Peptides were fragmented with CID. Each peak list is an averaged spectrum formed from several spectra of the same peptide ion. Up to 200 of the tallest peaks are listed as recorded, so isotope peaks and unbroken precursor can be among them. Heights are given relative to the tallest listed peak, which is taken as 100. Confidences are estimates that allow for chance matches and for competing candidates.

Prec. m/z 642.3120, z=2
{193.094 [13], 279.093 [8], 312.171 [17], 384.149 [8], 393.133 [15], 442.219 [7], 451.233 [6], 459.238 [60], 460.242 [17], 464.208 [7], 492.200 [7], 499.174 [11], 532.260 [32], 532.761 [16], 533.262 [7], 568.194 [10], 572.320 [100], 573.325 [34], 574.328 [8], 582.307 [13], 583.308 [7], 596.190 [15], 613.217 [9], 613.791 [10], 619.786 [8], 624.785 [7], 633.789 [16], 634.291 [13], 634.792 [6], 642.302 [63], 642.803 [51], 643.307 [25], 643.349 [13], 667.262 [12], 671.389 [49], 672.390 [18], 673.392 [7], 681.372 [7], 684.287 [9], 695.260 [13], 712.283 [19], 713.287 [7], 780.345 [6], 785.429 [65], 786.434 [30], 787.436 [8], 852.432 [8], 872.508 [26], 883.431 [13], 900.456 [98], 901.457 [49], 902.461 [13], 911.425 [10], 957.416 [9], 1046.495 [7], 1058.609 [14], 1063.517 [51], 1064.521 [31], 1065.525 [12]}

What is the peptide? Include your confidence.
GYYDNVIFHR
Confidence: high

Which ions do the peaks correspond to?
  312.171 y2 +HR
  459.238 y3 +F
  572.320 y4 +I
  671.389 y5 +V
  785.429 y6 +N
  900.456 y7 +D
  1063.517 y8 +Y
  532.260 y8(2+)
  613.791 y9(2+) +Y
  384.149 b3 +GYY
  499.174 b4 +D
  613.217 b5 +N
  712.283 b6 +V
  883.431 y7-17
  1046.495 y8-17
  596.190 b5-17
  695.260 b6-17
  193.094 a2
  684.287 a6
  633.789 parent-17(2+)
  642.302 parent(2+)
  279.093 internal YD
  393.133 internal YDN
  442.219 internal DNVI
  492.200 internal YDNV
  460.242 y3+i
  532.761 y8(2+)+i
  533.262 y8(2+)+2i
  573.325 y4+i
  574.328 y4+2i
  634.291 parent-17(2+)+i
  634.792 parent-17(2+)+2i
  642.803 parent(2+)+i
  643.307 parent(2+)+2i
  672.390 y5+i
  673.392 y5+2i
  713.287 b6+i
  786.434 y6+i
  787.436 y6+2i
  901.457 y7+i
  902.461 y7+2i
  1064.521 y8+i
  1065.525 y8+2i

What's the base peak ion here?
Peak at m/z 572.320, assigned y4: the last 4 residues (IFHR), charge 1+.

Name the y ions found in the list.
y2, y3, y4, y5, y6, y7, y8 and y9.

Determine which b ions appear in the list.
b3, b4, b5 and b6.